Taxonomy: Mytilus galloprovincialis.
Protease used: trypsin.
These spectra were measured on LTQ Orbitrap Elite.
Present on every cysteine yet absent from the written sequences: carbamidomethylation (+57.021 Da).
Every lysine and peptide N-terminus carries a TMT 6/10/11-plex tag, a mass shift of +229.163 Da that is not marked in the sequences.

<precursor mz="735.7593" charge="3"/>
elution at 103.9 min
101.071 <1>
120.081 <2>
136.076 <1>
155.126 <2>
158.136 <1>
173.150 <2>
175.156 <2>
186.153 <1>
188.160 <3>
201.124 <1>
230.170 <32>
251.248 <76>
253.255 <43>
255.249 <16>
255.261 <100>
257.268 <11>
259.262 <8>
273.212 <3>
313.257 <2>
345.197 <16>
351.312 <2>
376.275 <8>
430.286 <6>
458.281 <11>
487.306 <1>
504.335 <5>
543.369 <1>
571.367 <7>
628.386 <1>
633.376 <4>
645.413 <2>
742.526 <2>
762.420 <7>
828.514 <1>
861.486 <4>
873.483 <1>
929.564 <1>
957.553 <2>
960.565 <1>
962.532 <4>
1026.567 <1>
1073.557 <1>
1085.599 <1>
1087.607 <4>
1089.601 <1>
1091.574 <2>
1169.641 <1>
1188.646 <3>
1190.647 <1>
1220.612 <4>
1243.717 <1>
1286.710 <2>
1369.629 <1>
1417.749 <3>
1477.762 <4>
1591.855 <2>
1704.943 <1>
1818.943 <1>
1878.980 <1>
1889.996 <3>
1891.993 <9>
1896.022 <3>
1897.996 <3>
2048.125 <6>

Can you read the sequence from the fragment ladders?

The neutral mass is 2204.256 Da for the 3+ precursor at m/z 735.7593.

The y ladder begins at 19.018 (water plus a proton) and is read from the C-terminus:
y1 376.275: +357.257 = K(+229.16)
y2 504.335: +128.060 = Q
y3 633.376: +129.041 = E
y4 762.420: +129.044 = E
y5 861.486: +99.066 = V
y6 962.532: +101.046 = T
y7 1091.574: +129.042 = E
y8 1220.612: +129.038 = E
Last y ion to whole peptide (MH+): 984.65 = residues not identified by this step

Reading from the N-terminal end, the b series starts at a proton (1.007):
b1 345.197: +344.190 = D with the terminal +229.16
b2 458.281: +113.084 = L/I
b3 571.367: +113.086 = L/I
b4 628.386: +57.019 = G
b 1243.717: +615.331 = residues not identified by this step

b 628.386 plus y 1220.612 differs from the neutral mass plus two protons by 357.27 = K(+229.16)

So the match is DLLGKEETVEEQK, and its mass works out to 2204.251 Da. The ladders do not distinguish L from I.

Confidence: 0.99
Peak assignments: 101.071 -> imm. Q; 230.170 -> cleaved tag; 345.197 -> b1+; 376.275 -> y1+; 430.286 -> a2+; 458.281 -> b2+; 487.306 -> y2-NH3+; 504.335 -> y2+; 543.369 -> a3+; 571.367 -> b3+; 628.386 -> b4+; 633.376 -> y3+; 762.420 -> y4+; 861.486 -> y5+; 962.532 -> y6+; 1073.557 -> y7-H2O+; 1091.574 -> y7+; 1220.612 -> y8+; 1243.717 -> b7+